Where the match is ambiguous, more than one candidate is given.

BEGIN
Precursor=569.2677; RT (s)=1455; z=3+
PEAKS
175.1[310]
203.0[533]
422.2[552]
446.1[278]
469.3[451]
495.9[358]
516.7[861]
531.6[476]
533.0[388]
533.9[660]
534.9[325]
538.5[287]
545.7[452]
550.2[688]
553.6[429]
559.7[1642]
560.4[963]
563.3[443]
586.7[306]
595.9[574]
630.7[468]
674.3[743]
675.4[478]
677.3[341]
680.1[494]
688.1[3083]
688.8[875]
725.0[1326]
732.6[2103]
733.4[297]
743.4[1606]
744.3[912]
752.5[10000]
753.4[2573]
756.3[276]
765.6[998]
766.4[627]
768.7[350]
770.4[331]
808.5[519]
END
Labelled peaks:
y6: 674.3
y11(2+): 630.7
y12(2+) +N: 688.1
y13(2+) +E: 752.5
b2 +AM: 203.0
b4 +EN: 446.1
b9(2+): 516.7
y13-H2O(2+): 743.4
a2: 175.1
Candidate: AMENAQHSYDVIAEK - high, 99%
PTMs: none; Formula: C72H112N20O26S; Calculated mass: 1704.7777 Da; Precursor mass error: +2.1 ppm; Intensity explained: 45%; Cleavages seen: 4 of 14; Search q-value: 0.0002; Source protein: Flavin-dependent thymidylate synthase (thyX, A0ABT5UPC4); Residues: 123-137; Protein's organism: Eubacterium limosum; Order not fixed by the main ion series: A1-M2, A5-Y9, D10-K15

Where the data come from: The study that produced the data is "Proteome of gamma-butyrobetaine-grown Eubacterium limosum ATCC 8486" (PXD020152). The specimen is from Eubacterium limosum. Sample conditions: strain: ATCC 8486; genome: CP019962.1; material: cells; treatment: gamma-butyrobetaine as growth substrate; dose: 50 mM; medium: defined anaerobic low salt medium. The digestion used trypsin. Instrument: Orbitrap Fusion. Fragment m/z values are accurate only to about 0.5.